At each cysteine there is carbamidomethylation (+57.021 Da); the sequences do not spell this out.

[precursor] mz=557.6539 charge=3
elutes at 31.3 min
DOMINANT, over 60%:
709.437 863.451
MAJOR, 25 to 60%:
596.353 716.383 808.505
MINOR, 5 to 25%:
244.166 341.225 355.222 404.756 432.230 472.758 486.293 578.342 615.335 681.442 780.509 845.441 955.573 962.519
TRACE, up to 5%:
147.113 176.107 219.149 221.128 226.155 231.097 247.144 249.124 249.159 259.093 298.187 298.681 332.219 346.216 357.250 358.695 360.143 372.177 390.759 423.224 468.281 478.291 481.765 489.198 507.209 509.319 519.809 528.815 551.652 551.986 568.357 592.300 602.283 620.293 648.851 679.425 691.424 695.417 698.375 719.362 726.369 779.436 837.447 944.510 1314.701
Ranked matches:
  IARPASIVFTEELPK: 99%
Modifications: none; Molecular formula: C77H127N19O22; Calculated mass: 1669.9403 Da; Precursor error: -0.3 ppm; Intensity explained: 93%; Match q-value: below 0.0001; Protein: Acetate--CoA ligase (acsA2, A0A0D8FRT3); Protein positions: 597-611; Residues the ladder does not order: A2-A5
Labelled peaks: 709.437 (b7), 863.451 (y7), 716.383 (y6), 808.505 (b8), 596.353 (b6), 244.166 (y2), 681.442 (a7), 615.335 (y5), 962.519 (y8), 578.342 (b6-H2O), 845.441 (y7-H2O), 780.509 (a8), 432.230 (y7²⁺), 486.293 (y4), 404.756 (b8²⁺), 955.573 (b9), 472.758 (y8-H2O²⁺), 355.222 (b7²⁺), 357.250 (y3), 507.209 (internal FTEE), 219.149 (internal VF-CO), 944.510 (y8-H2O), 423.224 (y7-H2O²⁺), 360.143 (internal TEE), 346.216 (b7-H2O²⁺), 249.124 (internal FT), 221.128 (internal FT-CO), 226.155 (y2-H2O), 779.436 (y14²⁺), 551.986 (precursor-H2O³⁺ iso1), 247.144 (internal VF), 478.291 (b9²⁺), 691.424 (b7-H2O), 358.695 (y6²⁺), 551.652 (precursor-H2O³⁺), 298.681 (b6²⁺), 147.113 (y1), 568.357 (a6), 509.319 (b5), 528.815 (b10²⁺), 1314.701 (b12), 519.809 (b10-H2O²⁺), 698.375 (y6-H2O), 468.281 (y4-H2O), 259.093 (internal EE), 648.851 (b12-H2O²⁺), 231.097 (internal TE), 481.765 (y8²⁺), 372.177 (internal EEL)

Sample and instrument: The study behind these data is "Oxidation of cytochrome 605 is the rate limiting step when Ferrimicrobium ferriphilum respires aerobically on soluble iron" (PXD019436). The material is from Ferrimicrobium acidiphilum DSM 19497. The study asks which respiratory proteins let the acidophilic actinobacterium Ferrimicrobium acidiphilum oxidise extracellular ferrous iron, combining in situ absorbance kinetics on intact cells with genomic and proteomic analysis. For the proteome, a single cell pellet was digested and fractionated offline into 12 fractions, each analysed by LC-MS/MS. Sample details: strain: DSM 19497; material: cells. Digest: trypsin. For these measurements the instrument was Orbitrap Fusion and fragmentation was done by HCD.